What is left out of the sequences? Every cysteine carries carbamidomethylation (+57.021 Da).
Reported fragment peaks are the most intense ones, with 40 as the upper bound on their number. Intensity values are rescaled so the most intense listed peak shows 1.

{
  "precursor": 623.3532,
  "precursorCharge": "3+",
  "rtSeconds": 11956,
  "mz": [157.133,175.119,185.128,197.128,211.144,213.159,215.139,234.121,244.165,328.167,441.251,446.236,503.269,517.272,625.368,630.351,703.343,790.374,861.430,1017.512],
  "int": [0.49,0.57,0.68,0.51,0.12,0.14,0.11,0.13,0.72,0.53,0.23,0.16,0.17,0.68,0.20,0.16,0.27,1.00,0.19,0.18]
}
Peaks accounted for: 244.165 is y2+ +PK, 503.269 is y4+ +QM, 703.343 is y6+ +AE, 790.374 is y7+ +S, 185.128 is b2+ +AL, 625.368 is b6+, 157.133 is a2+, 197.128 is int(PV), 211.144 is int(LP), 328.167 is int(PVM), 441.251 is int(LPVM)
Sequence: ALLPVMLLGAVSAEQMPK
Estimated confidence: 0.90
Modified residues: none
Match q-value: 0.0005
Species: Pseudomonas aeruginosa
Observed mass: 1867.038 Da

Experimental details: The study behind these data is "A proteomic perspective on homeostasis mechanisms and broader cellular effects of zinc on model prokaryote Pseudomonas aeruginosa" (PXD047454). Biological source: Pseudomonas aeruginosa PAO1. Sample conditions: material: cells; medium: M9 minimal medium; time: 16 h (mid-log phase). Digestion: trypsin. Acquisition instrument: Q Exactive.